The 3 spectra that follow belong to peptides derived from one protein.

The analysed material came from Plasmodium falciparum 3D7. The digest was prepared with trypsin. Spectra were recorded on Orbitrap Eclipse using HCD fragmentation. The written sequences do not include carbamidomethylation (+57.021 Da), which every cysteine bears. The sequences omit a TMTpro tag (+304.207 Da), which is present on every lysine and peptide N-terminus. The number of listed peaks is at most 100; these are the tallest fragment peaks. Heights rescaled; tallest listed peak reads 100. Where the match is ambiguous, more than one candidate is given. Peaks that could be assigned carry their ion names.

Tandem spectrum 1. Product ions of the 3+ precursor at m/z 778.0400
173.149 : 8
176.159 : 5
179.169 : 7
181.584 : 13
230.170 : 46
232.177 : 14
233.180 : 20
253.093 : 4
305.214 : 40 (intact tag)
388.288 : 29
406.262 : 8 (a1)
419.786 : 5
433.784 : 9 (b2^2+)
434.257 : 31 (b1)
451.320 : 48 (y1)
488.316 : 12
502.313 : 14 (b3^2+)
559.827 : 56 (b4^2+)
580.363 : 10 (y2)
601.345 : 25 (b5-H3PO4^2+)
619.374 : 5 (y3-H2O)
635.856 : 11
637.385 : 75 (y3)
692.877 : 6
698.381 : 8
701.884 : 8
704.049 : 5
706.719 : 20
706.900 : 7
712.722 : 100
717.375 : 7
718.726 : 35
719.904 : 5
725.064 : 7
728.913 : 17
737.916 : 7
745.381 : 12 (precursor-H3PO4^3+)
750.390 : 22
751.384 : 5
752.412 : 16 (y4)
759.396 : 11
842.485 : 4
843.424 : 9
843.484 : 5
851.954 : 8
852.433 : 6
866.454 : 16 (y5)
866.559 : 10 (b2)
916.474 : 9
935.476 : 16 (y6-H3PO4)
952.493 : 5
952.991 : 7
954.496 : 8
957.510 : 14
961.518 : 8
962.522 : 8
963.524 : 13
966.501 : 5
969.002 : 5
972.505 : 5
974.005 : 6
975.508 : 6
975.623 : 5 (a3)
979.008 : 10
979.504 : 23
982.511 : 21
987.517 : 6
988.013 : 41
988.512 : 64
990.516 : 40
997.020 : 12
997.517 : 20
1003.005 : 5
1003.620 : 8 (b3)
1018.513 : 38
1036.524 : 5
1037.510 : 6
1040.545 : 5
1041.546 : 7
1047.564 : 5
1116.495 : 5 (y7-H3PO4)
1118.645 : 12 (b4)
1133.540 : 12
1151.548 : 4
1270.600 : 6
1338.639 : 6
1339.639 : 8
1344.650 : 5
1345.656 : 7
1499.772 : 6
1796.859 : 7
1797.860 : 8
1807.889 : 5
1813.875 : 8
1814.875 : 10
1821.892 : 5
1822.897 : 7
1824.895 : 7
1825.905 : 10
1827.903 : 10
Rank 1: EKHDT(ph)S(ph)NDGEK
Posterior probability: 99%
Also possible: -

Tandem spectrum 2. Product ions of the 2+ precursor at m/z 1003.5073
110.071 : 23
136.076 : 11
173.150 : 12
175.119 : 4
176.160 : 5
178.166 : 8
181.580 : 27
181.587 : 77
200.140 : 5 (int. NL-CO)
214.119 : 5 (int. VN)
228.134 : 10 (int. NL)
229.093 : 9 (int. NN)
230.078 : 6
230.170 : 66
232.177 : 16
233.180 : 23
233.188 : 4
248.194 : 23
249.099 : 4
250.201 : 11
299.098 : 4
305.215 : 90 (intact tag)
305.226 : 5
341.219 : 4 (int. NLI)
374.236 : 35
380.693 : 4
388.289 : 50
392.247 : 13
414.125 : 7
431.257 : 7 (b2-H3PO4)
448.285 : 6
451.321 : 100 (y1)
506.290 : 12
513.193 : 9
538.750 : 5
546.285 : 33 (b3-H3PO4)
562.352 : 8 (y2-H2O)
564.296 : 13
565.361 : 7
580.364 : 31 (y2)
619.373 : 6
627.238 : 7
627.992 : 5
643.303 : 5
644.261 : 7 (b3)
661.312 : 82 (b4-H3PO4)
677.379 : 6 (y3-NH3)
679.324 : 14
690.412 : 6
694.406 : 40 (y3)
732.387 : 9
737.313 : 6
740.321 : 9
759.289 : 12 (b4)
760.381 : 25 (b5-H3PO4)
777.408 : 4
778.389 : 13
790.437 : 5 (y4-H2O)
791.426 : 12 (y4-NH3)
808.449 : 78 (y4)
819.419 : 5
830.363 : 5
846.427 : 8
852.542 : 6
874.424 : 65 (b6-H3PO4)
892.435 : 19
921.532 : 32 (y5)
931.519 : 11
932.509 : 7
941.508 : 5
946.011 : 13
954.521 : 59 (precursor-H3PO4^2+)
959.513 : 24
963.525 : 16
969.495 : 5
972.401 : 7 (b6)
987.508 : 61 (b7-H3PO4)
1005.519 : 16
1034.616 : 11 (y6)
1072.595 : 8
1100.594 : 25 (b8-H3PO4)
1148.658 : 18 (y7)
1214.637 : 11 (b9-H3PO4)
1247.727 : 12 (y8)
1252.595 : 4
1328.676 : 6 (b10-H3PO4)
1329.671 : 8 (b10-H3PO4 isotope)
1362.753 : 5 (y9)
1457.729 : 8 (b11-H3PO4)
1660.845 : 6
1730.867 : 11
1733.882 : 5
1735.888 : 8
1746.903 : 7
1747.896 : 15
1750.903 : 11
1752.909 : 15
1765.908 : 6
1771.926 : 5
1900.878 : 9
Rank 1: S(ph)GDDVNLINNEK
Posterior probability: 99%
Also possible: -

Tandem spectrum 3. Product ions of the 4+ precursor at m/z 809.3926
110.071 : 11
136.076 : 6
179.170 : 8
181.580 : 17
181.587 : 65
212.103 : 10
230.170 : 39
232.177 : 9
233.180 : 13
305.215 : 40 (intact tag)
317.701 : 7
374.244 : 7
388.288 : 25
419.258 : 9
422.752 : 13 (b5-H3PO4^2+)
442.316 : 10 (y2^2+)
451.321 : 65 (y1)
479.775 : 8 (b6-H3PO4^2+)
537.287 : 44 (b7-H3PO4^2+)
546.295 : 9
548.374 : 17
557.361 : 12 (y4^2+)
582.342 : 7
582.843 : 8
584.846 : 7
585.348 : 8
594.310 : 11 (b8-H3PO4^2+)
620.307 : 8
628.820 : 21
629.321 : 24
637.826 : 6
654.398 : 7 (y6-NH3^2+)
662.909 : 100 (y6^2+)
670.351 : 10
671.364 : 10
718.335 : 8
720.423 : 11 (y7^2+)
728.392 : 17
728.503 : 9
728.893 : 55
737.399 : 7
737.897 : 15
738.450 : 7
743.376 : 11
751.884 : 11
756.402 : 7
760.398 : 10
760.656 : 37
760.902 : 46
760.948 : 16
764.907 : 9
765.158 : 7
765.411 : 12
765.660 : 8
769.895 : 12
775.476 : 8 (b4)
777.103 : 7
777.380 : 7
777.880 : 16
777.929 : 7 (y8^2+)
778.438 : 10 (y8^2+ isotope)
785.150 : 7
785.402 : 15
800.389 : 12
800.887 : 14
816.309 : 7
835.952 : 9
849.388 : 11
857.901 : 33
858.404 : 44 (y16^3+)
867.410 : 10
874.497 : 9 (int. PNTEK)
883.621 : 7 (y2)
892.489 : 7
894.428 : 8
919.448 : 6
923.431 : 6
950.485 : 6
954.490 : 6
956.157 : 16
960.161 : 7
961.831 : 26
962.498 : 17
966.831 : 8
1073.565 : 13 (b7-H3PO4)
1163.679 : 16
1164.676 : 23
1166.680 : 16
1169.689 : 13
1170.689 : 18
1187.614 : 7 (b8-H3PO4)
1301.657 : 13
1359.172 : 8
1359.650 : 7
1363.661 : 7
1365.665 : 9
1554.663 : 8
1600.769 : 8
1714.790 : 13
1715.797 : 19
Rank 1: RNSLS(ph)NDNS(ph)LDDDPNTEKK
Posterior probability: 95%
Also possible: -

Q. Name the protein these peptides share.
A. WD repeat-containing protein, putative (PF3D7_1228800, Q8I5D0).